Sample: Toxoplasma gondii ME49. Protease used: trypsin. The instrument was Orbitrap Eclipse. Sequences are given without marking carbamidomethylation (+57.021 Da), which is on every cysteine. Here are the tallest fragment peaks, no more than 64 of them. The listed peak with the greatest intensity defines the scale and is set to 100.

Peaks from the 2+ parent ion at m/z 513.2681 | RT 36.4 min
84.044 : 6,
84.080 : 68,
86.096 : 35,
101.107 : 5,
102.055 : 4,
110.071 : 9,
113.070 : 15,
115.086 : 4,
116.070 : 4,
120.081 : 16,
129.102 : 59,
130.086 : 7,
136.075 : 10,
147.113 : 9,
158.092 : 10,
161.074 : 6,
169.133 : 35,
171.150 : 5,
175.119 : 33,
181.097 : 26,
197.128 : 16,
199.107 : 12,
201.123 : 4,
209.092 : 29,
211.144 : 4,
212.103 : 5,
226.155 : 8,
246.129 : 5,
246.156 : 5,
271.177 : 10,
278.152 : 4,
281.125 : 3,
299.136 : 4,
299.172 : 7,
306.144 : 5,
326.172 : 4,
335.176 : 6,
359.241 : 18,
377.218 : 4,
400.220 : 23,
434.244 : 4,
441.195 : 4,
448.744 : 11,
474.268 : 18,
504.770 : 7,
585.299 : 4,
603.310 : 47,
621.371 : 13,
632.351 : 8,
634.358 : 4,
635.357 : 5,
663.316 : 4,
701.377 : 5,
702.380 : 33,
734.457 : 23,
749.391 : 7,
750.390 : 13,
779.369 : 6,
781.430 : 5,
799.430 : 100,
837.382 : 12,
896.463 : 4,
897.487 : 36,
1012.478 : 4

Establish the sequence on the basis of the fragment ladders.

Precursor: m/z 513.2681; charge: 2+; neutral mass: 1024.522 Da.

y series, C-terminal residue first, counted from water plus a proton (19.018):
y1 175.119: +156.101 = R
y2 246.156: +71.037 = A
y3 359.241: +113.085 = L/I
y4 474.268: +115.027 = D
y5 603.310: +129.042 = E
y6 702.380: +99.070 = V
y7 799.430: +97.050 = P
How far from the last y ion to MH+? 226.10 = a gap, perhaps E + P

Together the steps give [gap 226.10]PVEDLAR, with each open stretch written as its mass. Mass does not tell L from I, so L stands for either.

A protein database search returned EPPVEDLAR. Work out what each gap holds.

EP weighs 226.095, for the gap of 226.10.
Peptide mass: 1024.519 Da (calculated).

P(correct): 99%
Labelled peaks: 175.119 y1, 246.156 y2, 359.241 y3, 474.268 y4, 603.310 y5, 702.380 y6, 799.430 y7, 400.220 y7++, 448.744 y8++, 158.092 y1-NH3, 585.299 y5-H2O, 209.092 b2-H2O, 306.144 b3-H2O, 102.055 a1, 199.107 a2, 169.133 internal PV-CO, 197.128 internal PV, 326.172 internal PVE, 441.195 internal PVED, 84.044 imm. E-H2O, 86.096 imm. L/I
Probable co-eluting peptide: KFDSIVGMK, charge 2, m/z 512.78; its peaks: 147.113 y1, 278.152 y2, 335.176 y3, 434.244 y4, 634.358 y6, 749.391 y7